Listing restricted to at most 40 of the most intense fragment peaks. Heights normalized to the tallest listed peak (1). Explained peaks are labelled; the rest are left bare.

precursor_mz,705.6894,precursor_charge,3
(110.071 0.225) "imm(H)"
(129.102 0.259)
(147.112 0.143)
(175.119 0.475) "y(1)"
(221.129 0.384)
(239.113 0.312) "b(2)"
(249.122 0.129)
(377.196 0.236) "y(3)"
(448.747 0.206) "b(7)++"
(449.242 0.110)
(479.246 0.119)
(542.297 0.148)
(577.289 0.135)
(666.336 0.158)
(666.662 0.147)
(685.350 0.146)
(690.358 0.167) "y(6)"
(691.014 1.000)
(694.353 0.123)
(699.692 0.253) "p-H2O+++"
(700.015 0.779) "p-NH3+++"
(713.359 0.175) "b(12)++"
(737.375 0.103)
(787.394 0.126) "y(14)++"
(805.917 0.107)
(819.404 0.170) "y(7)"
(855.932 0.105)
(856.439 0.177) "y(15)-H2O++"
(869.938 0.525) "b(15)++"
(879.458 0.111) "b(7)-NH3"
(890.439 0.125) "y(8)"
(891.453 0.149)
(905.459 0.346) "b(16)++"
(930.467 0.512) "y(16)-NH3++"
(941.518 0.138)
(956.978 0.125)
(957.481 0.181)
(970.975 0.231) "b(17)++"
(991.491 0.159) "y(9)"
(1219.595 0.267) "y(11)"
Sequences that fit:
1) THFRTPRPMTAELAEAMR | 0.99
Modified residues: none
Elemental formula: C90H147N29O26S2
Theoretical neutral mass: 2114.0513 Da
Share of listed intensity explained: 59%
Bonds covered: 10 of 17
Protein's organism: Mus musculus
Measured neutral mass: 2114.046 Da

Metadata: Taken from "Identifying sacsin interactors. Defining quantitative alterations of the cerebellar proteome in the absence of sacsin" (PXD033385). The study covers Homo sapiens and Mus musculus. The sample: strain: C57BL/6; material: cerebellum; genotype: Sacs knockout; extract: whole tissue lysate (8 M urea); method: Orbitrap Exploris 480. Protease used: trypsin. Fragment ions were generated by HCD.